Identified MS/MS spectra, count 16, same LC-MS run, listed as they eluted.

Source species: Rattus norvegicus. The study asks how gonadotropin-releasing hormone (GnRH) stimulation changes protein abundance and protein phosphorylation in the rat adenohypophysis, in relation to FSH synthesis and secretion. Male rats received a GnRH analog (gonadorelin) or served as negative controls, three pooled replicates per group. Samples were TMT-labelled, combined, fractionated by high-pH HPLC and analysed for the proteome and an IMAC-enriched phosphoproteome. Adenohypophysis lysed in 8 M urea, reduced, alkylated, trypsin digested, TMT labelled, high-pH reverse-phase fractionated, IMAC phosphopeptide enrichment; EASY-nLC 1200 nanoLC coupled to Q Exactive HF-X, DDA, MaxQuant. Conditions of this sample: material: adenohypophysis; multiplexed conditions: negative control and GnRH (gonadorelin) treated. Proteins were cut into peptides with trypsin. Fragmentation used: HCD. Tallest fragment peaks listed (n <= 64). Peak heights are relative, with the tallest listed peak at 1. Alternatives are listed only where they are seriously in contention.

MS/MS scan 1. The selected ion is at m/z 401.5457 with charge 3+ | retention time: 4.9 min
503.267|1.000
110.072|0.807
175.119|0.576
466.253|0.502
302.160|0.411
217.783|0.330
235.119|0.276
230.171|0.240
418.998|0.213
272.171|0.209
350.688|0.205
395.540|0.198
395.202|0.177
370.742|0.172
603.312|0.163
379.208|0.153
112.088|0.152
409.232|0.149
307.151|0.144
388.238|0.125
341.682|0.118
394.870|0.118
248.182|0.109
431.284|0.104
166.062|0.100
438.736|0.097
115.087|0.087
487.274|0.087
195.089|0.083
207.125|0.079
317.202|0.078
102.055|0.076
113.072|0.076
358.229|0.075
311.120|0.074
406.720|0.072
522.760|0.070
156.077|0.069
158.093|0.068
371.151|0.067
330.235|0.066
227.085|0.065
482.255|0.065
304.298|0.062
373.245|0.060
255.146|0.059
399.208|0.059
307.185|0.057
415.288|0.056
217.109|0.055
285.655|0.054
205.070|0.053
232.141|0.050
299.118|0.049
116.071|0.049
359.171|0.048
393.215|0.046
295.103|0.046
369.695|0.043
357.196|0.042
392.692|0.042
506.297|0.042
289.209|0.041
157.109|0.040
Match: (+229.16)-SADPHGHPR
Confidence: 99%
Mods: a TMT 6/10/11-plex tag on the N-terminus
Precursor mass error: -0.2 ppm
Protein: Bone morphogenetic protein 15 (Bmp15, E9PTU9)
What each peak is: b3 = 503.267; imm(H) = 110.072; y1 = 175.119; y4 = 466.253; y5^2+ = 302.160; int PH = 235.119; whole tag = 230.171; y2 = 272.171; y6^2+ = 350.688; parent-H2O^3+ = 395.540; y5 = 603.312; imm(R-NH3) = 112.088; y3 = 409.232; b2 = 388.238; int HG = 195.089; int PH-CO = 207.125; b1 = 317.202; y1-NH3 = 158.093; y2-NH3 = 255.146; a1 = 289.209; y1-H2O = 157.109

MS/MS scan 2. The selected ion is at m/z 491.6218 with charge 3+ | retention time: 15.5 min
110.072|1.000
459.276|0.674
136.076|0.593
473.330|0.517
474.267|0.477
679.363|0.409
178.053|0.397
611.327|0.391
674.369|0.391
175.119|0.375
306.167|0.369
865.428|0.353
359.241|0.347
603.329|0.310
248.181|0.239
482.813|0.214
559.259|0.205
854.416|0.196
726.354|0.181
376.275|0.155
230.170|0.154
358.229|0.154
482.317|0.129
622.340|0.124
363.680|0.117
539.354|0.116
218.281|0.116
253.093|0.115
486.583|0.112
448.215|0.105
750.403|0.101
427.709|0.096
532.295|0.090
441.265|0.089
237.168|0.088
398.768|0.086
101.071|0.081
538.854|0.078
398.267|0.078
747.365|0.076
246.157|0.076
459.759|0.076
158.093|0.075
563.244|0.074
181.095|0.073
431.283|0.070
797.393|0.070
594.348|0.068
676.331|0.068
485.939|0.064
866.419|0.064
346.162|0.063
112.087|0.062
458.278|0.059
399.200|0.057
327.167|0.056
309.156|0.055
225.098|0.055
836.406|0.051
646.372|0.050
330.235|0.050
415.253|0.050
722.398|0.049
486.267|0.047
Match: (+229.16)-ASGSAAPTQPK(+229.16)
Confidence: 90%
Mods: a TMT 6/10/11-plex tag on the N-terminus and a TMT 6/10/11-plex tag on K11
Precursor mass error: +2.4 ppm
Protein: H1.10 linker histone (H1f10, D3ZIX4)
What each peak is: y2 = 473.330; b6 = 674.369; b5 = 603.329; y1 = 376.275; whole tag = 230.170; b4 = 532.295; y2^2+ = 237.168; imm(Q) = 101.071; parent-NH3^3+ = 485.939; a6 = 646.372
Probably mixed in: (+229.16)-K(+229.16)AHPAIHAIDGSER (4+), giving y1 = 175.119; y4 = 448.215; y5 = 563.244; y6 = 676.331; y7 = 747.365

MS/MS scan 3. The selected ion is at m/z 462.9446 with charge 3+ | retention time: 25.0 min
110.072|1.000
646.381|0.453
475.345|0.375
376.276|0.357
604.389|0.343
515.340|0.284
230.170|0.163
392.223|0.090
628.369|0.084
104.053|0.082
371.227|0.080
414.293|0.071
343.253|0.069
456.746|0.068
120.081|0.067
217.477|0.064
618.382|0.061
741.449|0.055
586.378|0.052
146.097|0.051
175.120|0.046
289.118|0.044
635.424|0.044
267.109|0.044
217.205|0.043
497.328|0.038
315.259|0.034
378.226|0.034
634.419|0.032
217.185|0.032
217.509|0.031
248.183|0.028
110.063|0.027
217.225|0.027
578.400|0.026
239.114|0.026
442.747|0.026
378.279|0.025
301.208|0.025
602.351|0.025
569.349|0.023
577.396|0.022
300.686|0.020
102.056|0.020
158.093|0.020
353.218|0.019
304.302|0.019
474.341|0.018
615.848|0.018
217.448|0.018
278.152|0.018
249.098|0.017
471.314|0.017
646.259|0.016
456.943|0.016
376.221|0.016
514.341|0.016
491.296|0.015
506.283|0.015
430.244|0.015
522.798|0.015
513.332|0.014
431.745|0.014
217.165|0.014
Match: (+229.16)-IATMHEVK(+229.16)
Confidence: 99%
Mods: a TMT 6/10/11-plex tag on the N-terminus and a TMT 6/10/11-plex tag on K8
Precursor mass error: +0.9 ppm
Protein: Elongation factor G, mitochondrial (Gfm1, Q07803)
What each peak is: imm(H) = 110.072; b4 = 646.381; y2 = 475.345; y1 = 376.276; y3 = 604.389; b3 = 515.340; whole tag = 230.170; b5^2+ = 392.223; b4-H2O = 628.369; imm(M) = 104.053; y4^2+ = 371.227; b2 = 414.293; b1 = 343.253; b6^2+ = 456.746; a4 = 618.382; y4 = 741.449; y3-H2O = 586.378; int HE = 267.109; b3-H2O = 497.328; a1 = 315.259; int HE-CO = 239.114; imm(E) = 102.056; int HE-H2O = 249.098; parent-H2O^3+ = 456.943; b7^2+ = 506.283

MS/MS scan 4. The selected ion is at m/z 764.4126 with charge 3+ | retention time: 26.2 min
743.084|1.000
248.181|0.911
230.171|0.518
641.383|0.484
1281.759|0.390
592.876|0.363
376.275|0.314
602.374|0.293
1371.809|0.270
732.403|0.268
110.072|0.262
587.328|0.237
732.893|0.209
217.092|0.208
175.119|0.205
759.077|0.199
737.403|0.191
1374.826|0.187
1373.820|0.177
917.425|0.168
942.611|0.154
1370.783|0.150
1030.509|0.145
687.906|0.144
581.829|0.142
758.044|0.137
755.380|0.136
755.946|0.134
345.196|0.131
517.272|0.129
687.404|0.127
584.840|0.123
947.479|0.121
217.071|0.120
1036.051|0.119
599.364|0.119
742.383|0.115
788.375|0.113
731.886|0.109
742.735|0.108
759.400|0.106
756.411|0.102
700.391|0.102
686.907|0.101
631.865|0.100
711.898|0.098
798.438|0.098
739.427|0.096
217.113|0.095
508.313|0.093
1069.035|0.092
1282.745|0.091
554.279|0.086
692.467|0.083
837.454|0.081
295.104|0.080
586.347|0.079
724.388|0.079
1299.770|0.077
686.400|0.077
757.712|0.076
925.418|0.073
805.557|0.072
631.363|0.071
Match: (+229.16)-TK(+229.16)PTEM(+15.99)VIEAYGHGQR
Confidence: 90%
Mods: a TMT 6/10/11-plex tag on the N-terminus, a TMT 6/10/11-plex tag on K2 and oxidation on M6
Precursor mass error: +0.6 ppm
Protein: Pyridoxal phosphate homeostasis protein (Plpbp, A0ABK0LN13)
What each peak is: parent-CH4SO^3+ = 743.084; whole tag = 230.171; imm(H) = 110.072; y1 = 175.119; b8 = 1374.826; y8 = 917.425; y9 = 1030.509; b8^2+ = 687.906; b6^2+ = 581.829; y7 = 788.375; b7^2+ isotope = 631.865; b5^2+ = 508.313; y5 = 554.279; b7^2+ = 631.363

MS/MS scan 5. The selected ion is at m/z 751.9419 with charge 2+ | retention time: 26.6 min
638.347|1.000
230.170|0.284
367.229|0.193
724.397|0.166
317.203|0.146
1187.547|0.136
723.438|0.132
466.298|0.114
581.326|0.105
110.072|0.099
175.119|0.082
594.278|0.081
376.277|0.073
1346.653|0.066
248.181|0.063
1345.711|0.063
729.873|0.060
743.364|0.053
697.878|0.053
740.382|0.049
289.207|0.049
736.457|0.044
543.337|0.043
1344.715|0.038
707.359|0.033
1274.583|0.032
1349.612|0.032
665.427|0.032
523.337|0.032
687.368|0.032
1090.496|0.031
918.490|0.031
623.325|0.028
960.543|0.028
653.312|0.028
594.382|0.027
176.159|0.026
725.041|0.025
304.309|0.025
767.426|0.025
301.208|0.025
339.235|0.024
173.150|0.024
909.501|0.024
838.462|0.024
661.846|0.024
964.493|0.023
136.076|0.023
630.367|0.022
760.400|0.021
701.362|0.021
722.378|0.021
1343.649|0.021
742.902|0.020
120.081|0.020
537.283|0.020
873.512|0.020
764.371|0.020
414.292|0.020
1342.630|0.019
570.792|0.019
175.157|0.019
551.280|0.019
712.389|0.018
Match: (+229.16)-ALESHAAAFK(+229.16)
Confidence: 90%
Mods: a TMT 6/10/11-plex tag on the N-terminus and a TMT 6/10/11-plex tag on K10
Precursor mass error: +2.3 ppm
Protein: Mannosyl-oligosaccharide glucosidase (Mogs, O88941)
What each peak is: whole tag = 230.170; imm(H) = 110.072; y1 = 376.277; y5 = 736.457; b3 = 543.337; y7 = 960.543; y3 = 594.382; b5 = 767.426; b1 = 301.208; b7 = 909.501; b6 = 838.462; b4 = 630.367; imm(F) = 120.081; y6 = 873.512; b2 = 414.292

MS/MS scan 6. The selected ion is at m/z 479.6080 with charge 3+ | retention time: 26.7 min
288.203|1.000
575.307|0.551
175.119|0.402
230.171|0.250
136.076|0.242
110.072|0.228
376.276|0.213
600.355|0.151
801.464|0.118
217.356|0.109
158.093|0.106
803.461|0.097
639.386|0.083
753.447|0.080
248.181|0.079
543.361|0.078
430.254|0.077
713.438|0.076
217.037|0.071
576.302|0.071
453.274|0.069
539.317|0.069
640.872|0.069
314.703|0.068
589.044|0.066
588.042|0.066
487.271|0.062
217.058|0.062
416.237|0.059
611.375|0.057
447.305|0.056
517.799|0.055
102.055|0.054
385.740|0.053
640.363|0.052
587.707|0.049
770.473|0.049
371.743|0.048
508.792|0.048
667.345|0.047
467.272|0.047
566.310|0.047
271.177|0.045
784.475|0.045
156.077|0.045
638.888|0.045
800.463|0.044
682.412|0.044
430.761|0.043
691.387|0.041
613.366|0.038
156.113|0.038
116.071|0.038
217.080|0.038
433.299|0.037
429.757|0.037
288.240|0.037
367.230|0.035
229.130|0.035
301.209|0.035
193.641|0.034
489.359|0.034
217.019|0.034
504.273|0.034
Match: (+229.16)-RLEAAYTDLR
Confidence: 99%
Mods: a TMT 6/10/11-plex tag on the N-terminus
Precursor mass error: +2.5 ppm
What each peak is: y2 = 288.203; b8^2+ = 575.307; y1 = 175.119; whole tag = 230.171; imm(Y) = 136.076; y1-NH3 = 158.093; b5-NH3 = 753.447; b3^2+ = 314.703; b3-NH3 = 611.375; b7^2+ = 517.799; imm(E) = 102.055; b5^2+ = 385.740; b5 = 770.473; b7-H2O^2+ = 508.792; y5 = 667.345; b6^2+ = 467.272; b8-H2O^2+ = 566.310; y2-NH3 = 271.177; b4-NH3 = 682.412; int TD = 217.080; b1^2+ = 193.641; y4 = 504.273

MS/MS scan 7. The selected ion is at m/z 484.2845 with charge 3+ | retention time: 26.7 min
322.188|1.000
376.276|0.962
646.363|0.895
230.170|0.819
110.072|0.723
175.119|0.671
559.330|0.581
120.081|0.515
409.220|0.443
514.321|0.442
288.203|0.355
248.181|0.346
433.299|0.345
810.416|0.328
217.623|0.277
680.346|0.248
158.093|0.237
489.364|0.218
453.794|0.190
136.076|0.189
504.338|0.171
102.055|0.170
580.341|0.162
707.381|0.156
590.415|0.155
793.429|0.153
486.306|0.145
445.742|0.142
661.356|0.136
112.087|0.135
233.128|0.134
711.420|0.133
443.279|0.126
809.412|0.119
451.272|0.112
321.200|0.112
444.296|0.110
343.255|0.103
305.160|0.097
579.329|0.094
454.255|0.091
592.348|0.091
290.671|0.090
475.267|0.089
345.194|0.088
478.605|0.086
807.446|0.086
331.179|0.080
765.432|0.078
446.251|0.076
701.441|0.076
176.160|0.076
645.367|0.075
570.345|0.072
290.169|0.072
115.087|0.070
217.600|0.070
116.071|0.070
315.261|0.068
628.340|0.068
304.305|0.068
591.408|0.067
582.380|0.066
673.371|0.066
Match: (+229.16)-GGVAM(+15.99)AETLK(+229.16)
Confidence: 99%
Mods: a TMT 6/10/11-plex tag on the N-terminus, oxidation on M5 and a TMT 6/10/11-plex tag on K10
Precursor mass error: +3.4 ppm
Protein: Ran GTPase-activating protein 1 (Rangap1, A0A0G2K5R3)
What each peak is: y1 = 376.276; whole tag = 230.170; b4 = 514.321; y2 = 489.364; imm(E) = 102.055; y3 = 590.415; b5 = 661.356; b3 = 443.279; parent-NH3^3+ = 478.605; y4-H2O = 701.441

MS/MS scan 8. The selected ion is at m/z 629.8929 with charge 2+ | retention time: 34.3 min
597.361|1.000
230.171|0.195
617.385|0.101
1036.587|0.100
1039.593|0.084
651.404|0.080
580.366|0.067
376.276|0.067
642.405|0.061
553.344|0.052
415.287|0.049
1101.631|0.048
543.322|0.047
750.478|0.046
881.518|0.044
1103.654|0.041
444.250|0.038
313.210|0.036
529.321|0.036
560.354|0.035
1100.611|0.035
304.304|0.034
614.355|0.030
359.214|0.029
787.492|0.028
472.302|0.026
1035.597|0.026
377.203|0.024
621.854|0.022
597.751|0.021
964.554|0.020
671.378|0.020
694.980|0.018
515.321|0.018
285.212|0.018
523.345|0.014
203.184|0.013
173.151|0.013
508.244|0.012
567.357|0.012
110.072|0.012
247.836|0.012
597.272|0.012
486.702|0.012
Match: (+229.16)-ELGLPSGK(+229.16)
Confidence: 90%
Mods: a TMT 6/10/11-plex tag on the N-terminus and a TMT 6/10/11-plex tag on K8
Precursor mass error: +1.1 ppm
What each peak is: whole tag = 230.171; y4 = 617.385; y1 = 376.276; b4 = 642.405; y2-H2O = 415.287; b3 = 529.321; b1 = 359.214; y6 = 787.492; b2 = 472.302
Probably mixed in: (+229.16)-M(+15.99)MVAGFK(+229.16) (2+), giving y2 = 523.345; y3 = 580.366; y4 = 651.404; y5 = 750.478; y6 = 881.518

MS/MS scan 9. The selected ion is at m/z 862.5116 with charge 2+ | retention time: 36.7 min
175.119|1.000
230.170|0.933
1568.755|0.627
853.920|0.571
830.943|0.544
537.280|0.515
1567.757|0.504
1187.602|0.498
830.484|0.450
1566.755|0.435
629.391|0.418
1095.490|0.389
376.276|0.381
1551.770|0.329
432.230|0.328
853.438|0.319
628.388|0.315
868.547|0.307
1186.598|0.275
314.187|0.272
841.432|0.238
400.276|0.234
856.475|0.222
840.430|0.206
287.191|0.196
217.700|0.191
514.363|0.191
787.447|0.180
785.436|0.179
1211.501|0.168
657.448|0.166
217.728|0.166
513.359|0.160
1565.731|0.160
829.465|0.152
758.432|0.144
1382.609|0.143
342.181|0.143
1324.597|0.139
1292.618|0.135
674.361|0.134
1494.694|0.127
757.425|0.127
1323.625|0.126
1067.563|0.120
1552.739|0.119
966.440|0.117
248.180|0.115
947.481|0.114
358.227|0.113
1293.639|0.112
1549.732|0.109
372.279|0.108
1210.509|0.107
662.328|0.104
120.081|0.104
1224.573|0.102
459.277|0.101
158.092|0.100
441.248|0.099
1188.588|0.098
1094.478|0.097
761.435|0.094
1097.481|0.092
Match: (+229.16)-AQENIAPNPLAK(+229.16)
Confidence: 90%
Mods: a TMT 6/10/11-plex tag on the N-terminus and a TMT 6/10/11-plex tag on K12
Precursor mass error: +3.0 ppm
Protein: Protein OSCP1 (Oscp1, Q4QQS3)
What each peak is: whole tag = 230.170; y1 = 376.276; y6 = 868.547; b6 = 856.475; b5 = 785.436; y4 = 657.448; b8 = 1067.563

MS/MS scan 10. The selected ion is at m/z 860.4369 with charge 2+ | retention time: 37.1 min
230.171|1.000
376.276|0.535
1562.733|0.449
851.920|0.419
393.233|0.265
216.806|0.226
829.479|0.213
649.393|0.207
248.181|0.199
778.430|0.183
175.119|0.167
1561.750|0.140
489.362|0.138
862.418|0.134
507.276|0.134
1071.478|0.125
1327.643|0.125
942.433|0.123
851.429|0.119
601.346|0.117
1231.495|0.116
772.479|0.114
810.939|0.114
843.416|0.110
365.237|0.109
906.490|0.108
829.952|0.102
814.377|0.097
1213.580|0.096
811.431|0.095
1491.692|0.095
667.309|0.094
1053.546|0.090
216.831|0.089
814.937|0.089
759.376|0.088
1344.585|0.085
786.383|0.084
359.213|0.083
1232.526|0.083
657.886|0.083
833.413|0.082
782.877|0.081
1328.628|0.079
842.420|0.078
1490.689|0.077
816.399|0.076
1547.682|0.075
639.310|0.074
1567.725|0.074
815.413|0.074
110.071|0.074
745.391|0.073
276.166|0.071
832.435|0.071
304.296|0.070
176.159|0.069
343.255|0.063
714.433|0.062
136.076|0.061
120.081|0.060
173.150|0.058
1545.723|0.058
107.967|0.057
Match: (+229.16)-YNC(+57.02)FQEC(+57.02)LK(+229.16)
Confidence: 99%
Mods: a TMT 6/10/11-plex tag on the N-terminus, carbamidomethylation on C3, carbamidomethylation on C7 and a TMT 6/10/11-plex tag on K9
Precursor mass error: +3.9 ppm
Protein: Isoleucine--tRNA ligase, cytoplasmic (Iars1, F1LS86)
What each peak is: whole tag = 230.171; y1 = 376.276; parent-NH3^2+ = 851.920; b1 = 393.233; y3 = 649.393; y4 = 778.430; y2 = 489.362; b2 = 507.276; b6 = 1071.478; y8 = 1327.643; b5 = 942.433; parent-H2O^2+ = 851.429; b7 = 1231.495; a1 = 365.237; y5 = 906.490; b4 = 814.377; y7 = 1213.580; b3 = 667.309; y6 = 1053.546; b8 = 1344.585; a4 = 786.383; a3 = 639.310; imm(Y) = 136.076; imm(F) = 120.081

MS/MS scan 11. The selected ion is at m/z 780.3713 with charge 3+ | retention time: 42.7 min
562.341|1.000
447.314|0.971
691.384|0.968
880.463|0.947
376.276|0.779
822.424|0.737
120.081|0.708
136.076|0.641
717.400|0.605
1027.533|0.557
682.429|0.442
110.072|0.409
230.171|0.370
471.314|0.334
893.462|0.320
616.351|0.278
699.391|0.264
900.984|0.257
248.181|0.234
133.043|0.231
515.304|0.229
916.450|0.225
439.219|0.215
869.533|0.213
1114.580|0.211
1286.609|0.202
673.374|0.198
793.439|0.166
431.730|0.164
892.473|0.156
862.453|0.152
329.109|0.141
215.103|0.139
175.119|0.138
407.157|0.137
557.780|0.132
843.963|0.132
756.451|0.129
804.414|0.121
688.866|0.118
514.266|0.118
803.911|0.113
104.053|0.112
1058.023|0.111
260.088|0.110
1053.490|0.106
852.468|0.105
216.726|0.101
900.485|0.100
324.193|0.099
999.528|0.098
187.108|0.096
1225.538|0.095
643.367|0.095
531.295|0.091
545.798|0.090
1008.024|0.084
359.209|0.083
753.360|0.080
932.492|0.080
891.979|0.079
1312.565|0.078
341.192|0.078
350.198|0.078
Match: (+229.16)-EGVTTYFSGDC(+57.02)AMEDAK(+229.16)
Confidence: 99%
Mods: a TMT 6/10/11-plex tag on the N-terminus, carbamidomethylation on C11 and a TMT 6/10/11-plex tag on K17
Precursor mass error: +2.5 ppm
What each peak is: y3 = 562.341; y2 = 447.314; y4 = 691.384; b6 = 880.463; y1 = 376.276; y5 = 822.424; imm(F) = 120.081; imm(Y) = 136.076; b5 = 717.400; b7 = 1027.533; whole tag = 230.171; y6 = 893.462; b4 = 616.351; b5-H2O = 699.391; imm(C(cam)) = 133.043; b3 = 515.304; b10 = 1286.609; y4-H2O = 673.374; b6-H2O = 862.453; int FSGD = 407.157; y5-H2O = 804.414; imm(M) = 104.053; int SGD = 260.088; y7 = 1053.490; a6 = 852.468; y9 = 1225.538; b1 = 359.209; y10 = 1312.565

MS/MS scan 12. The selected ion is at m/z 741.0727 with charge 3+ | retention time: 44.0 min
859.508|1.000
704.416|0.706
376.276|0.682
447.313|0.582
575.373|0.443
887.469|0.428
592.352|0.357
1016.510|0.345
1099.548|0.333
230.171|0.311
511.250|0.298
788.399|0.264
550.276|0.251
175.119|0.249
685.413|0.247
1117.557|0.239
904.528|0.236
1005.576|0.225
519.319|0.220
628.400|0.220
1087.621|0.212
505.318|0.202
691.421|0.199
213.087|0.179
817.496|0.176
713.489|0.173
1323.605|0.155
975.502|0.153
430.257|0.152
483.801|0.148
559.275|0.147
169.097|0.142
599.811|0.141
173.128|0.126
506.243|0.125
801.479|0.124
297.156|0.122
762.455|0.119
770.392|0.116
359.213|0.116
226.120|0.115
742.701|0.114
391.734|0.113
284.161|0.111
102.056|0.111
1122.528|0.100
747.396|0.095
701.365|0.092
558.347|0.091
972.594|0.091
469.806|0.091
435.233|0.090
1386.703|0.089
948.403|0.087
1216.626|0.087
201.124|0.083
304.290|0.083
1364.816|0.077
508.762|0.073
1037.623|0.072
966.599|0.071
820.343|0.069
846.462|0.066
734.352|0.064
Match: (+229.16)-LQDDSVETVTSIEQAK(+229.16)
Confidence: 99%
Mods: a TMT 6/10/11-plex tag on the N-terminus and a TMT 6/10/11-plex tag on K16
Precursor mass error: +3.2 ppm
Protein: Protein farnesyltransferase subunit beta (Fntb, Q02293)
What each peak is: y4 = 704.416; y1 = 376.276; y2 = 447.313; y3 = 575.373; b6 = 887.469; b7 = 1016.510; b8-H2O = 1099.548; whole tag = 230.171; b5 = 788.399; b8 = 1117.557; y6 = 904.528; y7 = 1005.576; y8-NH3 = 1087.621; y5 = 817.496; int TV-CO = 173.128; b5-H2O = 770.392; imm(E) = 102.056; b4 = 701.365; a3 = 558.347; b11-H2O = 1386.703; b9 = 1216.626; int TV = 201.124
Probably mixed in: (+229.16)-EGMSIVEAMER (2+), giving y1 = 175.119; y4 = 506.243; y6 = 734.352; b5 = 747.396; b6 = 846.462; b7 = 975.502; y10 = 1122.528

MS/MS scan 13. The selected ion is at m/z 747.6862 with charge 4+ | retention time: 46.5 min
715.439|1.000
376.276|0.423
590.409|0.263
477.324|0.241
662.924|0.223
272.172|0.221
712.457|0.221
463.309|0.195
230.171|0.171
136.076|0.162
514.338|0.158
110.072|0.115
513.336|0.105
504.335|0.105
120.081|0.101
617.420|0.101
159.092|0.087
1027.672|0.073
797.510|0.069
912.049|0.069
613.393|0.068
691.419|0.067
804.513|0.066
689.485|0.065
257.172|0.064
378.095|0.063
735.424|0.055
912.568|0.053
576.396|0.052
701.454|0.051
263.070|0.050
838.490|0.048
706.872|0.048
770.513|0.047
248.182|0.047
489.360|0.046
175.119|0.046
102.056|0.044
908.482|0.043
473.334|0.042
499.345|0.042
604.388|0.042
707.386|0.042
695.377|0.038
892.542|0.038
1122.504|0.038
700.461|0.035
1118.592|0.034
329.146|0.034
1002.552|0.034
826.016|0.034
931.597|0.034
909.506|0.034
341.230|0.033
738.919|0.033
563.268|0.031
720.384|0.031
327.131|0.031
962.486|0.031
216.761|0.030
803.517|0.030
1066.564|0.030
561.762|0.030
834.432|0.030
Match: (+229.16)-K(+229.16)QNVVPTVVAVGGDVDM(+15.99)DVLTK(+229.16)
Confidence: 99%
Mods: a TMT 6/10/11-plex tag on the N-terminus, a TMT 6/10/11-plex tag on K1, oxidation on M17 and a TMT 6/10/11-plex tag on K22
Precursor mass error: +5.9 ppm
Protein: Collagen alpha-2(VI) chain (Col6a2, A6JKC0)
What each peak is: y1 = 376.276; y3 = 590.409; y2 = 477.324; b8^2+ = 662.924; b9^2+ = 712.457; whole tag = 230.171; b5^2+ = 514.338; b5 = 1027.672; b11^2+ = 797.510; b14^2+ = 912.049; b7^2+ = 613.393; y5 = 804.513; y4 = 689.485; int DM(+15.99)D = 378.095; b7-H2O^2+ = 604.388; int VGGD = 329.146; b12^2+ = 826.016; y7 = 1066.564

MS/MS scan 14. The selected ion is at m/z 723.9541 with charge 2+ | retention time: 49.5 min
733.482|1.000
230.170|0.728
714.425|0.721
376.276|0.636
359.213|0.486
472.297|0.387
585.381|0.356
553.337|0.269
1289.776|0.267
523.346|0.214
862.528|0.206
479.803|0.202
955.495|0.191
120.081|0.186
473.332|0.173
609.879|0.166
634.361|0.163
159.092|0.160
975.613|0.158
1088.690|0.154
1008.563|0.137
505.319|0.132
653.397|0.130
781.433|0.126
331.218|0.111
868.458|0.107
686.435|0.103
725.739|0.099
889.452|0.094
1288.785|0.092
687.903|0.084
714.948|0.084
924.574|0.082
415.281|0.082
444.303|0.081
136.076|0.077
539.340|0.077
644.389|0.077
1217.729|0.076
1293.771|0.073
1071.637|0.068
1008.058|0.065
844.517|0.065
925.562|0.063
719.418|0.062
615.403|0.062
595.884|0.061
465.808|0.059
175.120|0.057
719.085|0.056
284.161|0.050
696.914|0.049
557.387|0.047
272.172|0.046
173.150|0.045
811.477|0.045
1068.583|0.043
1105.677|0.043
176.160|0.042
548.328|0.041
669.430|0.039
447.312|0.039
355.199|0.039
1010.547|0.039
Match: (+229.16)-ELLEPLFK(+229.16)
Confidence: 99%
Mods: a TMT 6/10/11-plex tag on the N-terminus and a TMT 6/10/11-plex tag on K8
Precursor mass error: +2.6 ppm
Protein: Endoplasmic reticulum lectin (Erlec1, A6JQD3)
What each peak is: y4 = 733.482; whole tag = 230.170; b4 = 714.425; y1 = 376.276; b1 = 359.213; b2 = 472.297; b3 = 585.381; y2 = 523.346; y5 = 862.528; imm(F) = 120.081; y6 = 975.613; y7 = 1088.690; a1 = 331.218; parent-H2O^2+ = 714.948; a2 = 444.303; b7 = 1071.637; y5-H2O = 844.517; a3 = 557.387; b5 = 811.477

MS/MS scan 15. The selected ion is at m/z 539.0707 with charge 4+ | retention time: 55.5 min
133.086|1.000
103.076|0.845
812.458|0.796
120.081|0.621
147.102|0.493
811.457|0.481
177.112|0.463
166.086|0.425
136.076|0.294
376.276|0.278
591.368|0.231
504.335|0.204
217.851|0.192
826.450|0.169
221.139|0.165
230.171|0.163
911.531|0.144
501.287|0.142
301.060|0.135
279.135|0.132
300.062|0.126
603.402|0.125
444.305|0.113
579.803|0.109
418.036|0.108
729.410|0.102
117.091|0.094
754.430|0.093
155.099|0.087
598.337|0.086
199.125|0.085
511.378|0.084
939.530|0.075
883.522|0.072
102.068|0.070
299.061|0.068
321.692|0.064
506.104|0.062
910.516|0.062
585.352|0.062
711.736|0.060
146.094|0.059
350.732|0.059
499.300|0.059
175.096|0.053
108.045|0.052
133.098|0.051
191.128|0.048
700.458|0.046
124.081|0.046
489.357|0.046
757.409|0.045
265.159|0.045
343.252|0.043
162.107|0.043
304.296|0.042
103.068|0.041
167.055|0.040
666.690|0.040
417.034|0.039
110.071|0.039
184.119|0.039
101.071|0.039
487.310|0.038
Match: (+229.16)-VGDPLDLVALAEQVQK(+229.16)
Confidence: 90%
Mods: a TMT 6/10/11-plex tag on the N-terminus and a TMT 6/10/11-plex tag on K16
Precursor mass error: +1.3 ppm
Protein: Similar to human chromosome 1 open reading frame 50 (C5h1orf50, D4A7G9)
What each peak is: y1 = 376.276; y2 = 504.335; b6 = 826.450; whole tag = 230.171; b3 = 501.287; y3 = 603.402; b4 = 598.337; b7 = 939.530; imm(Q) = 101.071; y2-NH3 = 487.310

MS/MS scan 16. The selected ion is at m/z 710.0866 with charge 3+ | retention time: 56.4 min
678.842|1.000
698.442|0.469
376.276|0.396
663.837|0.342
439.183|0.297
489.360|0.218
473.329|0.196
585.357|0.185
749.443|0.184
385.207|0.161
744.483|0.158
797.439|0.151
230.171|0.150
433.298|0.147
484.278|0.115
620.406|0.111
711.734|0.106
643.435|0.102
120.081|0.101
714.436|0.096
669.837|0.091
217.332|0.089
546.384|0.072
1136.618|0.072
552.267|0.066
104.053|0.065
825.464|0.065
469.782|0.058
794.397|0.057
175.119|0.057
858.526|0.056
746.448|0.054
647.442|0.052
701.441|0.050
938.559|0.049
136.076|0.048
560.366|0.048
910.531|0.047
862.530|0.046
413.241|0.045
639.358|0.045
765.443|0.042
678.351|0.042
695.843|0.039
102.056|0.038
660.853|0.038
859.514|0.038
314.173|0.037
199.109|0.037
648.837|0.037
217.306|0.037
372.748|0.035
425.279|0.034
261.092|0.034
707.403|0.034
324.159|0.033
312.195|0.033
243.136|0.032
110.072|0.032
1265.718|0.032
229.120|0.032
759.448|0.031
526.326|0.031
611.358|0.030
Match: (+229.16)-QLPQEIIFLAWSPK(+229.16)
Confidence: 90%
Mods: a TMT 6/10/11-plex tag on the N-terminus and a TMT 6/10/11-plex tag on K14
Precursor mass error: -5.5 ppm
Protein: Anaphase-promoting complex subunit 4 (Anapc4, A0ABK0LM14)
What each peak is: y1 = 376.276; y2 = 473.329; whole tag = 230.171; imm(F) = 120.081; b5 = 825.464; y4 = 746.448; b6 = 938.559; y3 = 560.366; imm(E) = 102.056